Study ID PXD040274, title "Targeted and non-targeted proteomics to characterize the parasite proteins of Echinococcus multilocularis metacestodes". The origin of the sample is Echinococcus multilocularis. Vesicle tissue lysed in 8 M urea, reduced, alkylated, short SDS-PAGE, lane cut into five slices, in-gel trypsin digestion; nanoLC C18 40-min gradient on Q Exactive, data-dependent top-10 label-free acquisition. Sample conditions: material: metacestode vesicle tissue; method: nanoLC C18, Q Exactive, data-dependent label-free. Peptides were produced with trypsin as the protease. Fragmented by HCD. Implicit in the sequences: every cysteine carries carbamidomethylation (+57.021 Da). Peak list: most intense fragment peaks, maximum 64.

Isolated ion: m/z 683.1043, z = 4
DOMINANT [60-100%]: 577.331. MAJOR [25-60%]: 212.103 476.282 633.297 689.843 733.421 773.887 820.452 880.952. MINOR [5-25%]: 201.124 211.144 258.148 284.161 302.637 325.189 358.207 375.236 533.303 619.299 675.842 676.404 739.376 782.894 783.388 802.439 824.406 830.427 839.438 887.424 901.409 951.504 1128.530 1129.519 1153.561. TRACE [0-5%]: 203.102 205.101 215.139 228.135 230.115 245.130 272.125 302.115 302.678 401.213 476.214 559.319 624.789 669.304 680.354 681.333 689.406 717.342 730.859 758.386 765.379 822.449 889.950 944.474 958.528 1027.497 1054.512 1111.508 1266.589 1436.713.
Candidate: LPNPNYSDLNHLVSLTMSGVTTSLR, probability 0.99
Molecular formula: C118H193N33O39S; Bond coverage: 16 of 24; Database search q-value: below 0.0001; Organism: Echinococcus multilocularis; Precursor neutral mass: 2728.388 Da
What each peak is:
201.124 → int(SL)
203.102 → int(TT)
211.144 → b2
212.103 → int(PN)
215.139 → int(LT)
228.135 → int(LN)
325.189 → b3
358.207 → y3-NH3
375.236 → y3
476.282 → y4
559.319 → y5-H2O
577.331 → y5
624.789 → b11-NH3(2+)
633.297 → b11(2+)
676.404 → y6
681.333 → b6-H2O
689.843 → b12(2+)
730.859 → b13-NH3(2+)
733.421 → y7
739.376 → b13(2+)
773.887 → b14-H2O(2+)
782.894 → b14(2+)
802.439 → y8-H2O
820.452 → y8
830.427 → b15-H2O(2+)
839.438 → b15(2+)
880.952 → b16-H2O(2+)
889.950 → b16(2+)
901.409 → b8
951.504 → y9
1027.497 → b19(2+)
1111.508 → b10-NH3
1128.530 → b10